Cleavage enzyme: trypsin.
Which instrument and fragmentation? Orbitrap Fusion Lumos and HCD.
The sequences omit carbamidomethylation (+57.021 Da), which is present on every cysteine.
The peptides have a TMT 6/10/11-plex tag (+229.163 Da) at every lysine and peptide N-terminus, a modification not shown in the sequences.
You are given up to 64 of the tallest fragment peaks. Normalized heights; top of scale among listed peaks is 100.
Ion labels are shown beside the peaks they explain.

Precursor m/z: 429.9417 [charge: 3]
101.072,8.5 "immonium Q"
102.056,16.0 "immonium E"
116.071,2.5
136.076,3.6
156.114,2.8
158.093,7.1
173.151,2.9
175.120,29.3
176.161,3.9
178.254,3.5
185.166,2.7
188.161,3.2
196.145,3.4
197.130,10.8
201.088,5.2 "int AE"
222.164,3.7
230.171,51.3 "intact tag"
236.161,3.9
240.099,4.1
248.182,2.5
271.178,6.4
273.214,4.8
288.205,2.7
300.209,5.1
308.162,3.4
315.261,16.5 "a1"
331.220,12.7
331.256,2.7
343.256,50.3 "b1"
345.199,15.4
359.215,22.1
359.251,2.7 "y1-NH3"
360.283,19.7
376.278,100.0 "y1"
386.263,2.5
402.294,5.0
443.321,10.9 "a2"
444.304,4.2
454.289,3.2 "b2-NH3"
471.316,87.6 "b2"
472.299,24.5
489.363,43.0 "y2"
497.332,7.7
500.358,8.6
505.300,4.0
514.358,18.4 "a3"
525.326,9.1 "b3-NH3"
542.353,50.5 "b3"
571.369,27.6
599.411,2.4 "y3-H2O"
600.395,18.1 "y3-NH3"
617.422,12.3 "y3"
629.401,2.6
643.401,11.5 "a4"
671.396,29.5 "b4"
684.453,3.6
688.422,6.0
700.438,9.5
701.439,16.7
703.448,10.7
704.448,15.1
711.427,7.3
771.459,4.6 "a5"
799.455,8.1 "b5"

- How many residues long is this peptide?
  Residues: 7.

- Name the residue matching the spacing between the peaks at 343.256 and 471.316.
  It works out to 128.060, which fits glutamine (Q) (residue mass 128.059).

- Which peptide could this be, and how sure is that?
  LQAEQIK
Confidence in the match: 98%

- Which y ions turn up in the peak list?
  y1, y2 and y3.